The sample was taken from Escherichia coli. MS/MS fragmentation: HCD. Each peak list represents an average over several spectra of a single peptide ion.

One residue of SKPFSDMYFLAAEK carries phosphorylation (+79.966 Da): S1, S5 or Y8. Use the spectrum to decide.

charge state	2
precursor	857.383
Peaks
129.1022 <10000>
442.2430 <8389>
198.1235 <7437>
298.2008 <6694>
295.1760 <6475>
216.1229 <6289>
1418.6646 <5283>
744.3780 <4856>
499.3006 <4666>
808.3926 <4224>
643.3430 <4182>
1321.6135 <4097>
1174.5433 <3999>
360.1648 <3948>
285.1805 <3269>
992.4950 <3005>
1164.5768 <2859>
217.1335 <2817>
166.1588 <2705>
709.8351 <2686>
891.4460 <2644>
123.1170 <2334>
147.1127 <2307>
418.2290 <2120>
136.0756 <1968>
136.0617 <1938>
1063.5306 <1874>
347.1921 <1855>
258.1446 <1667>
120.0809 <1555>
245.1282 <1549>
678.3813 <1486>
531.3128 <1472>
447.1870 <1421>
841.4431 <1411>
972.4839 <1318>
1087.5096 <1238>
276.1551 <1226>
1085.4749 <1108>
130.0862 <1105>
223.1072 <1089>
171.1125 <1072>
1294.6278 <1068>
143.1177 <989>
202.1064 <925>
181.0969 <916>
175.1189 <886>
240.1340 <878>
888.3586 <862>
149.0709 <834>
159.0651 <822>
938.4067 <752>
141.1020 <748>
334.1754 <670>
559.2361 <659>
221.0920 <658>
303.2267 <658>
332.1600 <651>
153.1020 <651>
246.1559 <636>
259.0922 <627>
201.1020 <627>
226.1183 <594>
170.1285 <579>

With the modification at S1, the peptide reads S(ph)KPFSDMYFLAAEK. ion(s): y10 at 1174.5433, y11 at 1321.6135 and y12 at 1418.6646 | fits: S1 | does not fit: S5. The modification must be on S1, not on Y8, to fit y10 at 1174.5433, y11 at 1321.6135 and y12 at 1418.6646.

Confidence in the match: very strong, 99%
Fragment assignments: 120.0809 imm. F, 129.1022 y1-H2O, 130.0862 y1-NH3, 136.0756 imm. Y, 147.1127 y1, 198.1235 b2-H3PO4, 217.1335 int(PF-CO), 245.1282 int(PF), 258.1446 y2-H2O, 276.1551 y2, 295.1760 b3-H3PO4, 332.1600 int(PFS), 347.1921 y3, 418.2290 y4, 442.2430 b4-H3PO4, 447.1870 int(PFSD), 531.3128 y5, 678.3813 y6, 709.8351 y12++, 808.3926 p-H3PO4++, 841.4431 y7, 938.4067 b8-H3PO4, 972.4839 y8, 1085.4749 b9-H3PO4, 1087.5096 y9, 1174.5433 y10, 1321.6135 y11, 1418.6646 y12